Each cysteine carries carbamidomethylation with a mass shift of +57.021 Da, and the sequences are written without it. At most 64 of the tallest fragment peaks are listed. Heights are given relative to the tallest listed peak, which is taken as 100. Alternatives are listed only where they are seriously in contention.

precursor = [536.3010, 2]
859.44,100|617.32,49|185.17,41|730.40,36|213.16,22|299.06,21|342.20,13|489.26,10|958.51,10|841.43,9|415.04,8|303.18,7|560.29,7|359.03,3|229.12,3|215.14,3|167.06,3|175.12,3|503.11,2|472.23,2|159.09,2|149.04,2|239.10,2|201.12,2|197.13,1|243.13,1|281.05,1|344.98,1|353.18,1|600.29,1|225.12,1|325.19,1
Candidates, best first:
1. LVELGAWGAR 99%
PTMs: none
Mass error: +0.2 ppm
Explained intensity: 87%
Cleavages seen: 8 of 9
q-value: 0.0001
Source protein: N-terminal acetyltransferase B complex subunit MDM20 homolog (LOC113502879, A0A7E5WIA1)
Residues: 578-587
Observed mass: 1070.587 Da
Stretches of unproven order: G8-A9
Fragment matches: Imm-W = 159.09 | y1 = 175.12 | a2 = 185.17 | int. VE-CO = 201.12 | b2 = 213.16 | int. EL-CO = 215.14 | int. EL-H2O = 225.12 | int. VE = 229.12 | int. EL = 243.13 | y3 = 303.18 | b3 = 342.20 | y4-NH3 = 472.23 | y4 = 489.26 | y5 = 560.29 | y6-NH3 = 600.29 | y6 = 617.32 | y7 = 730.40 | y8-H2O = 841.43 | y8 = 859.44 | y9 = 958.51

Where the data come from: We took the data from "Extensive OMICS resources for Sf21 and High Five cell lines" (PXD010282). Species in the dataset: Spodoptera frugiperda and Trichoplusia ni. The sample: strain: High Five; material: cells; extract: tryptic peptides, high pH reversed-phase prefractionated; method: MaxQuant Andromeda peak list, HCD FTMS. The enzyme used for digestion was trypsin. Fragments with a clear isotope pattern were recalculated as singly charged ions.